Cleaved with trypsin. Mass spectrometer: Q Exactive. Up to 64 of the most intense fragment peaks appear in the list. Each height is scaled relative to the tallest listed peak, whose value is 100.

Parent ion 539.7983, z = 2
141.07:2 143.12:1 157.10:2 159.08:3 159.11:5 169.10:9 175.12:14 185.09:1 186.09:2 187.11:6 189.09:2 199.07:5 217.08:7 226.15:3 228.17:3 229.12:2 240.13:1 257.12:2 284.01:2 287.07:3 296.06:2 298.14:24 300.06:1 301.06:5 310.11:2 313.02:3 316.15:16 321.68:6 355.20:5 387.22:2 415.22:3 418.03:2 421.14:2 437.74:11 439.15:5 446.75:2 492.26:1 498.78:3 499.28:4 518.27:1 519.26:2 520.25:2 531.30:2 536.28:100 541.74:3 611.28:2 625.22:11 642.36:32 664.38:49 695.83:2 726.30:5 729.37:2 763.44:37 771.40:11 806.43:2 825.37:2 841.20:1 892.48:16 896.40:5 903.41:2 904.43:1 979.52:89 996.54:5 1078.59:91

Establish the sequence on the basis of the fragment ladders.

Precursor m/z 539.7983, charge 2+, neutral mass 1077.582 Da.

Beginning at water plus a proton (19.018), read the y ions from the C-terminus:
y1 175.12: +156.10 = R
y? 536.28: +361.16 = a stretch of undetermined residues
y? 664.38: +128.10 = K
y? 763.44: +99.06 = V
y? 892.48: +129.04 = E
y? 979.52: +87.04 = S
MH+ - last y ion: 99.07 = V

Starting from a proton (1.007), the b series reads from the N-terminus:
b2 187.11: +186.10 = possibly S + V (order not shown)
b3 316.15: +129.04 = E
b4 415.22: +99.07 = V

Putting the steps together: VSEVK<gap 361.16>R. This is not a full sequence.

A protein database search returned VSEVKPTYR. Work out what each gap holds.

- PTY: calculated 361.164, observed 361.16
Whole peptide: calculated 1077.582 Da, measured 1077.582.

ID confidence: near certain, 99%
Fragment assignments:
y4 536.28
prec 1078.59
y8 979.52
y5 664.38
y6 763.44
b3-H2O 298.14
y7 892.48
b3 316.15
y1 175.12
y7-H2O++ 437.74
b2-H2O 169.10
int. SE 217.08
b2 187.11
a2 159.11
int. SE-H2O 199.07
b4 415.22
int. KP 226.15
int. VK 228.17
int. SE-CO 189.09
y7++ 446.75
y4-NH3 519.26
int. EV 229.12
a4 387.22
y4-H2O 518.27